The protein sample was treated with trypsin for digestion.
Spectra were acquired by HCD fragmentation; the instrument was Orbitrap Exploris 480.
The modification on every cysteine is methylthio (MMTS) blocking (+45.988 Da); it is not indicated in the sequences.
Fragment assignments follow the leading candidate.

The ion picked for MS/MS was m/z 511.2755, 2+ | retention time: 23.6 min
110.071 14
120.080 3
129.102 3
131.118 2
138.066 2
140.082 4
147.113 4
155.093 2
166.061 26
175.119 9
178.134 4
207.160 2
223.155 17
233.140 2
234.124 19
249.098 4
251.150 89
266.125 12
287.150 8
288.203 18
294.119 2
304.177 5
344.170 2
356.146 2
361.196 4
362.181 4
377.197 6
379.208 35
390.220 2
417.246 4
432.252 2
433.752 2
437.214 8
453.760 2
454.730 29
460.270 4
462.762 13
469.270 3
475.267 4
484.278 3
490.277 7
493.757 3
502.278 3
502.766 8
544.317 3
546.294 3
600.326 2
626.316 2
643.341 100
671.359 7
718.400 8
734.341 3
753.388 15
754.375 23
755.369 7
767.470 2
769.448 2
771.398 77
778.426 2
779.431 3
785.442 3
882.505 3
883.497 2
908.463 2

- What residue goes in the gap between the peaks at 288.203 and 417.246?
  Measured gap 129.043 versus residue mass 129.043: a match to glutamate (E).

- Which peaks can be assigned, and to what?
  {"imm. H": 110.071, "y1": 175.119, "a2": 223.155, "b2-H2O": 233.140, "b2": 251.150, "internal-HQ": 266.125, "y2": 288.203, "internal-PEE": 356.146, "b3-H2O": 361.196, "b3-NH3": 362.181, "y6-H2O(2+)": 377.197, "b3": 379.208, "y3": 417.246, "y7(2+)": 454.730, "precursor-NH3(2+)": 502.766, "y5-NH3": 626.316, "y5": 643.341, "b6": 734.341, "y6-H2O": 753.388, "y6-NH3": 754.375, "y6": 771.398, "y7": 908.463}

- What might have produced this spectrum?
  1) LHQPEEIR	0.99

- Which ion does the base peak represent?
  m/z 643.341 corresponds to y5, i.e. the last 5 residues (PEEIR), charge 1+.

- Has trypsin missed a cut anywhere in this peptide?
  Count: 0.